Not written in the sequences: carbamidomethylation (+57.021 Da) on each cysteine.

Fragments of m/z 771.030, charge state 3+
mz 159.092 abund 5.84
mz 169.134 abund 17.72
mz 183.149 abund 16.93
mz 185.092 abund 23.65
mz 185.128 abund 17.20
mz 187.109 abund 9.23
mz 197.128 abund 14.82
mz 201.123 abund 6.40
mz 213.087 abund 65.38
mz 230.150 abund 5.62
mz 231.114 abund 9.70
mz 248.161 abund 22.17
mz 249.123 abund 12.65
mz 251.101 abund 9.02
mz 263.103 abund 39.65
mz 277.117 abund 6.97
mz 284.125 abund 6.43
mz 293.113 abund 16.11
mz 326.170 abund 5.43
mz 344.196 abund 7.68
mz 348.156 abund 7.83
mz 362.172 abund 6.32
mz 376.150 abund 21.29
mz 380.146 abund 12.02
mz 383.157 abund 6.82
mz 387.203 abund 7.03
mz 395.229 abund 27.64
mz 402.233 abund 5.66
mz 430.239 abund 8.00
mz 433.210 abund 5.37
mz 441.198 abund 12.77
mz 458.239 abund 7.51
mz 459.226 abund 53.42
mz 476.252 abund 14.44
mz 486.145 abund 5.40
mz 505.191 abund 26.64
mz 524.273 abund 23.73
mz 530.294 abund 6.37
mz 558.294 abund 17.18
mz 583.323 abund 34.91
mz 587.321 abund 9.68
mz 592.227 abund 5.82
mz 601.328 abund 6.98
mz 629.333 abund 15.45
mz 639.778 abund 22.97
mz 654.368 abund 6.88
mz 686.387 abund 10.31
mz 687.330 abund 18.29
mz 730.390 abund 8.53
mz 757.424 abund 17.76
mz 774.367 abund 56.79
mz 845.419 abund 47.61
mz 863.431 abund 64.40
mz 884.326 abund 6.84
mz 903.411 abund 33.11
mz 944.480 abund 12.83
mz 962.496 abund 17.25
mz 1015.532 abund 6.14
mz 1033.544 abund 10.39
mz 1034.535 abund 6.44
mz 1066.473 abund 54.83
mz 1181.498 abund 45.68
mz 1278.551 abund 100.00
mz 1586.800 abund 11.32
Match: EFKPVFDVAPDYESYEFTK
Conf.: secure
Mods: none; Explained intensity: 82%; Backbone bonds with an ion: 13 of 18; Cleavage: one end was not made by the enzyme; Order not shown by the fragments: E1-F2, K3-V5, F6-D7, T18-K19
Fragment ions:
248.161: y(2)
395.229: y(3)
524.273: y(4)
687.330: y(5)
774.367: y(6)
903.411: y(7)
1066.473: y(8)
1181.498: y(9)
1278.551: y(10)
639.778: y(10)++
277.117: b(2)
601.328: b(5)
863.431: b(7)
962.496: b(8)
1033.544: b(9)
230.150: y(2)-H2O
387.203: b(3)-H2O
583.323: b(5)-H2O
730.390: b(6)-H2O
845.419: b(7)-H2O
944.480: b(8)-H2O
1015.532: b(9)-H2O
249.123: a(2)
169.134: int PV-CO
185.092: int PD-CO
197.128: int PV
213.087: int PD
251.101: int SY
263.103: int FD
284.125: int APD
293.113: int YE
344.196: int PVF
362.172: int VFD
376.150: int PDY
380.146: int YES
433.210: int FDVA
459.226: int PVFD
505.191: int PDYE
558.294: int PVFDV
592.227: int PDYES
629.333: int PVFDVA

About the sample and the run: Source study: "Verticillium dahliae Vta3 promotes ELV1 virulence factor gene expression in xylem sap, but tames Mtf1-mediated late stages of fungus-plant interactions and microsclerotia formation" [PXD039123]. This one is from Verticillium dahliae JR2. The enzyme used for digestion was trypsin. Source instrument: Q Exactive HF. These are deconvoluted peaks, so an ion of higher charge, the precursor included, can appear at its 1+ m/z.